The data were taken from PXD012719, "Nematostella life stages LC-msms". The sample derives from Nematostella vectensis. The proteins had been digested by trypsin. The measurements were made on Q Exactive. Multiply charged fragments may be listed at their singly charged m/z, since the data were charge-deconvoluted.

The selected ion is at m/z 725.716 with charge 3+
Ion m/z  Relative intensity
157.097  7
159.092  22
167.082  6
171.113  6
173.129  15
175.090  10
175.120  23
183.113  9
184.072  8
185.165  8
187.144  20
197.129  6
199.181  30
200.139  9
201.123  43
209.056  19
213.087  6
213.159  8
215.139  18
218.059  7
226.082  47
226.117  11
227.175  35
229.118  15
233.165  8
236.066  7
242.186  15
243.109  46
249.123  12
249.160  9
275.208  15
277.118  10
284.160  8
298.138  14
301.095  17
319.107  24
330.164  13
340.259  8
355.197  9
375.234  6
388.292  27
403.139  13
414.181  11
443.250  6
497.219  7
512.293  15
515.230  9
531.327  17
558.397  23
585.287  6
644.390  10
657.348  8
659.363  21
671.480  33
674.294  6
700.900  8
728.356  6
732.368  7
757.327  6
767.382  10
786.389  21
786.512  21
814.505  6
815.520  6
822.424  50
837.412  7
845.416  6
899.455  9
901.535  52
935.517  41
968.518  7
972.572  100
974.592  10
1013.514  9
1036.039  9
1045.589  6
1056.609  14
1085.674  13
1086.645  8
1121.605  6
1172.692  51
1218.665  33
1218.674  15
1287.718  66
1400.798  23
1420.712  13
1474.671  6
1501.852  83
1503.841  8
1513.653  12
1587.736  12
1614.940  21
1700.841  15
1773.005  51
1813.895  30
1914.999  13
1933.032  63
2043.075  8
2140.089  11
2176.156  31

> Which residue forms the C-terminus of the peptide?
Residue: lysine (K).

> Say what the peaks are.
y2: 275.21
y3: 388.29
y5: 558.40
y6: 671.48
y7: 786.51
y8: 901.54
y9: 972.57
y11: 1172.69
y12: 1287.72
y13: 1400.80
y13^2: 700.90
y14: 1501.85
y15: 1614.94
y17: 1773.01
y18: 1933.03
b2: 243.11
b3: 403.14
b6: 674.29
y19-H2O: 2043.08
b2-NH3: 226.08
b7-H2O: 757.33
internal-LG: 171.11
internal-SL-CO: 173.13
internal-SL-H2O: 183.11
internal-TI-CO: 187.14
internal-TI-H2O: 197.13
internal-IL-CO: 199.18
internal-SL: 201.12
internal-TI: 215.14
internal-C[+57.0215]G: 218.06
internal-IL: 227.18
internal-LD: 229.12
internal-LK: 242.19
internal-C[+57.0215]GT-H2O: 301.10
internal-C[+57.0215]GT: 319.11
internal-TLD: 330.16
internal-ITLD: 443.25

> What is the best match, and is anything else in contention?
NQC[+57.0215]GTITLDSLADDLGILKK [firm, 99%]